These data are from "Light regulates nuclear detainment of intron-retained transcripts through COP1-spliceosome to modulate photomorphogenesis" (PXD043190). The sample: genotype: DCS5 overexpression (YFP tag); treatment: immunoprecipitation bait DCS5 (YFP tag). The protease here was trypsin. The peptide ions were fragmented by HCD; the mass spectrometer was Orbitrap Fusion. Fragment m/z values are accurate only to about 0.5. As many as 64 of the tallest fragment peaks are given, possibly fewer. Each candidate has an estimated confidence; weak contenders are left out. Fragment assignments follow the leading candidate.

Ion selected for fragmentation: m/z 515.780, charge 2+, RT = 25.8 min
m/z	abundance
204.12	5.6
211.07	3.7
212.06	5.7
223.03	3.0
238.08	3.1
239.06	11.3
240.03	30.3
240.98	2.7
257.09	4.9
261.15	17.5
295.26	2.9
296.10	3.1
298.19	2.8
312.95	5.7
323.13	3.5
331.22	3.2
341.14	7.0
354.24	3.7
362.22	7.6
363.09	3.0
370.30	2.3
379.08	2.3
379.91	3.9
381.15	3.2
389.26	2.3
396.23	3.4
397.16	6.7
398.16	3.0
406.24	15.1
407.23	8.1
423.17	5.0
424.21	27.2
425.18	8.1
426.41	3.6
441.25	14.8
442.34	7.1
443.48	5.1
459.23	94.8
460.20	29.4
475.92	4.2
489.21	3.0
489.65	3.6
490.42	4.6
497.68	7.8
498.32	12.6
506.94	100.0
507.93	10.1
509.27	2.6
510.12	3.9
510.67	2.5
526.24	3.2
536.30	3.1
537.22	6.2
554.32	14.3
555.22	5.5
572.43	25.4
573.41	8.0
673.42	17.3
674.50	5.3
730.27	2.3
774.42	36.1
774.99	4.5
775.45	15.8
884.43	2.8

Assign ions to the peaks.
204.12 is y(2); 239.06 is b(2)-H2O; 240.03 is b(2)-NH3; 257.09 is b(2); 261.15 is y(3); 341.14 is b(3)-NH3; 362.22 is y(4); 441.25 is b(4)-H2O or y(5)-H2O; 459.23 is y(5) or b(4); 506.94 is precursor-H2O++; 554.32 is b(5)-H2O or y(6)-H2O; 572.43 is y(6); 573.41 is y(6) 13C; 673.42 is y(7); 674.50 is y(7) 13C; 774.42 is y(8); 884.43 is b(9)

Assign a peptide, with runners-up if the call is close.
1) QQTTLPTGGK | 0.99

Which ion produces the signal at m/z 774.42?
m/z 774.42 is y(8): the last 8 residues (TTLPTGGK), charge 1+.